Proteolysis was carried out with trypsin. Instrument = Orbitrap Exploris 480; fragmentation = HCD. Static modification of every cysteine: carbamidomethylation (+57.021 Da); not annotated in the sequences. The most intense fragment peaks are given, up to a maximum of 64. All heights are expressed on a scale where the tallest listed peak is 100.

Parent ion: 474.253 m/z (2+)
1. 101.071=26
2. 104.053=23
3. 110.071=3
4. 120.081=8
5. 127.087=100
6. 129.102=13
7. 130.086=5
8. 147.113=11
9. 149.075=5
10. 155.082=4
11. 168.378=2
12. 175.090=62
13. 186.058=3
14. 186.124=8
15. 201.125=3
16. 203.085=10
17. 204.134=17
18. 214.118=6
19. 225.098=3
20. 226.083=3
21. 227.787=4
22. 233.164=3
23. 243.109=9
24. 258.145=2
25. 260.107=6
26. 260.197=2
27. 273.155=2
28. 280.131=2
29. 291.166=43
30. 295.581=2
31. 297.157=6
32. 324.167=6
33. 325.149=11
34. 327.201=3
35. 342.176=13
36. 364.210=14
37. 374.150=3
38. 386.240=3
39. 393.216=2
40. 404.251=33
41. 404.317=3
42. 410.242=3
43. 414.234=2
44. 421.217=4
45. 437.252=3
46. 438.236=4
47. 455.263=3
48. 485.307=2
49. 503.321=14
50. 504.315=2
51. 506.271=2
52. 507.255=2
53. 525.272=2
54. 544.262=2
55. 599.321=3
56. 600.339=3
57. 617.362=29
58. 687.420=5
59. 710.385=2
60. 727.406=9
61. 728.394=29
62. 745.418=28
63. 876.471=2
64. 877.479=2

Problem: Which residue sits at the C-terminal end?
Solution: Lysine (K)

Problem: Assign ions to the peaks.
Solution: 147.113 -> y1 +K, 204.134 -> y2 +G, 291.166 -> y3 +S, 404.251 -> y4 +L, 503.321 -> y5 +V, 617.362 -> y6 +N, 745.418 -> y7 +Q, 876.471 -> y8 +M, 203.085 -> b2 +AM, 129.102 -> y1-H2O, 130.086 -> y1-NH3, 186.124 -> y2-H2O, 273.155 -> y3-H2O, 386.240 -> y4-H2O, 485.307 -> y5-H2O, 600.339 -> y6-NH3, 727.406 -> y7-H2O, 728.394 -> y7-NH3, 364.210 -> y7-H2O^2+, 175.090 -> a2, 201.125 -> int LS, 214.118 -> int NV, 243.109 -> int QN, 258.145 -> int LSG, 260.107 -> int MQ, 327.201 -> int NVL, 342.176 -> int QNV, 374.150 -> int MQN, 414.234 -> int NVLS, 455.263 -> int QNVL, 101.071 -> imm. Q, 104.053 -> imm. M

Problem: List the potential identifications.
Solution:
1. AMQNVLSGK - 99%

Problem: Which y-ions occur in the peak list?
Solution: y1, y2, y3, y4, y5, y6, y7 and y8.

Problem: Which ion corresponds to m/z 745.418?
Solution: m/z 745.418 is due to y7, that is, the last 7 residues (QNVLSGK), charge 1+.